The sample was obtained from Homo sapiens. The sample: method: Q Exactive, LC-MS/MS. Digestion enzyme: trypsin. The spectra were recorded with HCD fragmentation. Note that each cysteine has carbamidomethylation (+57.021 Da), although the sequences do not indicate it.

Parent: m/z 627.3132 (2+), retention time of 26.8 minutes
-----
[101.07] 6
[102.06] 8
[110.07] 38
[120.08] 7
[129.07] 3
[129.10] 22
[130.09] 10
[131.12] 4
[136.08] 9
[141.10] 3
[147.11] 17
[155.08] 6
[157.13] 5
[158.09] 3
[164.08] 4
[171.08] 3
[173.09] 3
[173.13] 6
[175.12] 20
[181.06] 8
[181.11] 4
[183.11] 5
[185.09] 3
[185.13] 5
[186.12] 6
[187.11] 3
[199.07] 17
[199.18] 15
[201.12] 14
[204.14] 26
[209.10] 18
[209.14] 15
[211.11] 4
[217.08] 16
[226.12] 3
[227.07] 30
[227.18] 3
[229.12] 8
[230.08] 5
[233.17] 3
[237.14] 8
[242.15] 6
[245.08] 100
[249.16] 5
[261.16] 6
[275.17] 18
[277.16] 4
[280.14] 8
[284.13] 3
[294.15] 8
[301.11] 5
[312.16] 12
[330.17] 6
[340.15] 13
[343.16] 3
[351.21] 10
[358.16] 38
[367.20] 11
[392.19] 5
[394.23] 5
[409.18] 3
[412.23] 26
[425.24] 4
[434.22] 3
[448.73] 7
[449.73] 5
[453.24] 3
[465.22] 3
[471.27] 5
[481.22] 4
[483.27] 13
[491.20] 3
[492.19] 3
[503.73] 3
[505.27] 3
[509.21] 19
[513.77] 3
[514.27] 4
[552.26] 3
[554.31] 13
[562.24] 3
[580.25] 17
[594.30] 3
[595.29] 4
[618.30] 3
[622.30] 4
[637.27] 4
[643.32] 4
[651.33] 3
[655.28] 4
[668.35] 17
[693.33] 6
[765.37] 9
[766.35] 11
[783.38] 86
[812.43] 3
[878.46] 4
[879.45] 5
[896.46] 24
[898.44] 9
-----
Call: EDLLN(+0.98)NAAHAGK
Assignment confidence: very high, 98%
Theoretical neutral mass: 1252.6048 Da
Matched intensity: 65%
Protein match: 4-aminobutyrate aminotransferase, mitochondrial (ABAT, P80404)
Taxon: Homo sapiens
Fragment annotation:
- 147.11: y1
- 204.14: y2
- 275.17: y3
- 412.23: y4
- 483.27: y5
- 554.31: y6
- 668.35: y7
- 783.38: y8
- 392.19: y8^2+
- 896.46: y9
- 448.73: y9^2+
- 505.27: y10^2+
- 245.08: b2
- 358.16: b3
- 129.10: y1-18
- 130.09: y1-17
- 186.12: y2-18
- 187.11: y2-17
- 651.33: y7-17
- 766.35: y8-17
- 227.07: b2-18
- 340.15: b3-18
- 453.24: b4-18
- 102.06: a1
- 217.08: a2
- 330.17: a3
- 618.30: prec-18^2+
- 101.07: int(AG-28)
- 129.07: int(AG)
- 181.11: int(AH-28)
- 199.18: int(LL-28)
- 201.12: int(DL-28)
- 209.10: int(AH)
- 227.18: int(LL)
- 229.12: int(DL)
- 230.08: int(N(+0.98)N)
- 280.14: int(AAH)
- 301.11: int(N(+0.98)NA)
- 343.16: int(LN(+0.98)N)
- 110.07: imm. H